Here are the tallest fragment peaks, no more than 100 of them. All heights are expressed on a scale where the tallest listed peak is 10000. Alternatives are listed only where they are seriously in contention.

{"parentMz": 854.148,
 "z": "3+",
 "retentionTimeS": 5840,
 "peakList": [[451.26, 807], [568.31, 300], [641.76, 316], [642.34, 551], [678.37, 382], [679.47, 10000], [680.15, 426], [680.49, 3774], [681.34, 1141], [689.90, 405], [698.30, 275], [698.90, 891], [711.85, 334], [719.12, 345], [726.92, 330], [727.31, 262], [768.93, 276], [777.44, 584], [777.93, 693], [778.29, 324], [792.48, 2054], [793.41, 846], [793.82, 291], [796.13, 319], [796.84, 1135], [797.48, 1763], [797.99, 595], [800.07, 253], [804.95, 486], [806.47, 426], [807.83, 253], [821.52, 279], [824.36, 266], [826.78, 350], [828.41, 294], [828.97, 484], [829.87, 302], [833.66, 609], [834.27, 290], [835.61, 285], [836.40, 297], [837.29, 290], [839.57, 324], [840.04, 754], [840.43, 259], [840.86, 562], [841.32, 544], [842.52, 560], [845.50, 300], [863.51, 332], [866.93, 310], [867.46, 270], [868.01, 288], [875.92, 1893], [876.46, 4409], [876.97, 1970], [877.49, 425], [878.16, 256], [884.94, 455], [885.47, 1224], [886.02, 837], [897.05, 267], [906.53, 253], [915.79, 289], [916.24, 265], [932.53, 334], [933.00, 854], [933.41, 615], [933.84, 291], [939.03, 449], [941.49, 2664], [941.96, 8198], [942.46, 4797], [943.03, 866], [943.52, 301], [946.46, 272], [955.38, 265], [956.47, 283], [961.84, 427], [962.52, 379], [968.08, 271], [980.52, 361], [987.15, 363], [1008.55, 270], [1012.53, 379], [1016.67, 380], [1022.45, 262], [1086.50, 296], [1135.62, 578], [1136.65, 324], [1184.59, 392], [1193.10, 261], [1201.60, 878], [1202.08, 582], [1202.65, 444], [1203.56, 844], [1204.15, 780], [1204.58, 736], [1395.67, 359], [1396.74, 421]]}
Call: (tmtpro)-SQYPEIIFLGTGSAIPMK(tmtpro)
Chance of being right: 90%
PTMs: a TMTpro tag on the N-terminus and a TMTpro tag on K18
Peaks accounted for: y1 = 451.26 | y3 = 679.47 | y4 = 792.48 | y5 = 863.51 | b6 = 1022.45 | b7 = 1135.62 | b14^2 = 885.47 | b15^2 = 941.96 | b12-H2O^2 = 796.84 | b14-H2O^2 = 875.92 | b15-H2O^2 or b15-NH3^2 = 933.00 | y4+i = 793.41 | b7+i = 1136.65

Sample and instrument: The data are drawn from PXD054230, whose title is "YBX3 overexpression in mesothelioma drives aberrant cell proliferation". The analysed material came from Homo sapiens. The sample: material: cultured cells; mixed conditions: mesothelioma patient-derived cell lines 7T, 8T, 13T and healthy primary control cells. Digestion: trypsin. Which instrument and fragmentation? Orbitrap Fusion Lumos and CID. The fragment scans are low resolution (about ±0.5 m/z).